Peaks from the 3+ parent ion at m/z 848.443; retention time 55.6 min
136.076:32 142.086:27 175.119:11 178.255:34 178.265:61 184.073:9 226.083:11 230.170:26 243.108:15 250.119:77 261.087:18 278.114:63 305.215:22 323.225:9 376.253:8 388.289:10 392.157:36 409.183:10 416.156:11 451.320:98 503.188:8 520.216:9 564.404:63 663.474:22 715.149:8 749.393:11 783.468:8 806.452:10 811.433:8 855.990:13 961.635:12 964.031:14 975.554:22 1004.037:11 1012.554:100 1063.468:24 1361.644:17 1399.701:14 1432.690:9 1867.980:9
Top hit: NYNQPSEVTDRYDLGQVIK[+304.2071]
Confidence in the match: confident
Formula: C105[13C]7H176N28[15N]2O37 | Monoisotopic mass: 2542.2988 Da | Intensity explained: 64% | Cleavages seen: 10 of 18 | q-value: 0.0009 | Protein: CaM kinase-like vesicle-associated protein (Camkv, Q3UHL1) | Species: Mus musculus | Precursor neutral mass: 2542.307 Da | Order taken from the database: N1-Y2, S6-E7, T9-D13, L14-Q16
Peak identities: {"y1": 451.32, "y2": 564.40, "y3": 663.47, "y6": 961.64, "y11 2+": 806.45, "y12 2+": 855.99, "y14 2+": 964.03, "y15 2+": 1012.55, "b2": 278.11, "b3": 392.16, "b4": 520.22, "y15-NH3 2+": 1004.04, "b2-NH3": 261.09, "b4-NH3": 503.19, "a2": 250.12, "int NQ": 243.11, "imm Y": 136.08, "intact tag": 305.22}

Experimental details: Taxonomy: Mus musculus. Conditions of this sample: material: heart. Cleavage enzyme: trypsin. These are HCD spectra acquired on Orbitrap Fusion Lumos.